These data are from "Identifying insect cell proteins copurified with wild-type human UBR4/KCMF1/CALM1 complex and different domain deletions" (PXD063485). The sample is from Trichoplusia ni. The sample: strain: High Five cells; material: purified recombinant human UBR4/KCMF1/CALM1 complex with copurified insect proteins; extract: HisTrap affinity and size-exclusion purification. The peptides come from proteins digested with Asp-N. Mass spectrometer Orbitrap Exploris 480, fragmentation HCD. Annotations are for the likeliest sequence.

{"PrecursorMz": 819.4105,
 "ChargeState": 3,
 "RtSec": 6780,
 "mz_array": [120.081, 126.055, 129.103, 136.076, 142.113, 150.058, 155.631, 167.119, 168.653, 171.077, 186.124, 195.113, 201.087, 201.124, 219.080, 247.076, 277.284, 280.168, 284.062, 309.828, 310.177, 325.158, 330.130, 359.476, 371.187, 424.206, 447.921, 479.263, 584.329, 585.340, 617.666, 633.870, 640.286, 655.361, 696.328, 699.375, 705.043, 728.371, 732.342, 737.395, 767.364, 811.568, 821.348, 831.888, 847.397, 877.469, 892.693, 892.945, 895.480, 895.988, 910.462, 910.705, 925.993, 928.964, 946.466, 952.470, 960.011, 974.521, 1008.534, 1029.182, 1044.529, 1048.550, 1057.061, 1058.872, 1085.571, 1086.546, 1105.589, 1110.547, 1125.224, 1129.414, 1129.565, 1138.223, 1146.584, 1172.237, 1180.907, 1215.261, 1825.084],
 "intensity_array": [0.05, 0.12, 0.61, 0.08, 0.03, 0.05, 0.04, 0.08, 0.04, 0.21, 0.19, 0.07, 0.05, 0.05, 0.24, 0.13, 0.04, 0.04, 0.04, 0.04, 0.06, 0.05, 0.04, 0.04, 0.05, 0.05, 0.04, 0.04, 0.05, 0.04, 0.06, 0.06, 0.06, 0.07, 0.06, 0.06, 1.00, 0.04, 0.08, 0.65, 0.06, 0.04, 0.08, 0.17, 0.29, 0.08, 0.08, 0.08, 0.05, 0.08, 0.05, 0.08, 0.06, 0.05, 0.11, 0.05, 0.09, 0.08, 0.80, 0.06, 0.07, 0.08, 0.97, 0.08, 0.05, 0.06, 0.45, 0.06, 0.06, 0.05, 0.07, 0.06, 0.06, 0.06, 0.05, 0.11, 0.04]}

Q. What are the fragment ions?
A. 150.058 -> y1 +M | 325.158 -> y5++ | 847.397 -> y7 +PT | 424.206 -> y7++ | 946.466 -> y8 +V | 1146.584 -> y10 +SI | 895.480 -> y15++ | 960.011 -> y16++ +E | 1008.534 -> y17++ +P | 1057.061 -> y18++ +P | 705.043 -> y18+++ | 1105.589 -> y19++ +P | 737.395 -> y19+++ | 247.076 -> b2 +DM | 732.342 -> y6-H2O | 1129.565 -> y10-NH3 | 1048.550 -> y18-NH3++ | 219.080 -> a2 | 120.081 -> immonium F | 895.988 -> y15++ isotope

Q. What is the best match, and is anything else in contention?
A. DMPPPENFRILSIVPTRDDLM
Conf.: 0.99